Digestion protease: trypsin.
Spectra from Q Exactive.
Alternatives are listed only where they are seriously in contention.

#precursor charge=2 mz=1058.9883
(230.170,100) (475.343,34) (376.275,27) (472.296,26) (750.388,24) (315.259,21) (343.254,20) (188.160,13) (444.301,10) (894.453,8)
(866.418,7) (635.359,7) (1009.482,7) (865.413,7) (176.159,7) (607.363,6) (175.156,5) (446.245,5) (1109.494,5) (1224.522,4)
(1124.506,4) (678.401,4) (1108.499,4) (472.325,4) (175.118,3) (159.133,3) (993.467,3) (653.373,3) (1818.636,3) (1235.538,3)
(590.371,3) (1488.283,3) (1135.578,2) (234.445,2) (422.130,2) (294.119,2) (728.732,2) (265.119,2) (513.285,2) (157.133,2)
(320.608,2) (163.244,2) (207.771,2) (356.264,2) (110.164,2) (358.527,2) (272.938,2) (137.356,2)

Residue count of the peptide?
Residue count: 14.

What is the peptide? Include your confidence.
(+229.16)-IEYN(+0.98)DQN(+0.98)DGSC(+57.02)DVK(+229.16), strong, 95%

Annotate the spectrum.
{"y1": 376.275, "y2": 475.343, "y3": 590.371, "y6": 894.453, "y7": 1009.482, "y8": 1124.506, "b1": 343.254, "b2": 472.296, "b3": 635.359, "b4": 750.388, "b5": 865.413, "b6": 993.467, "b7": 1108.499, "y9-NH3": 1235.538, "a1": 315.259, "a2": 444.301, "a3": 607.363, "intact tag": 230.170, "b5+i": 866.418, "b7+i": 1109.494}

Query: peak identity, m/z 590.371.
m/z 590.371 = y3; the last 3 residues (DVK), charge 1+.

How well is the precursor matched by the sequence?
Referenced to the computed m/z of 1058.9909, the error is -2.4 ppm.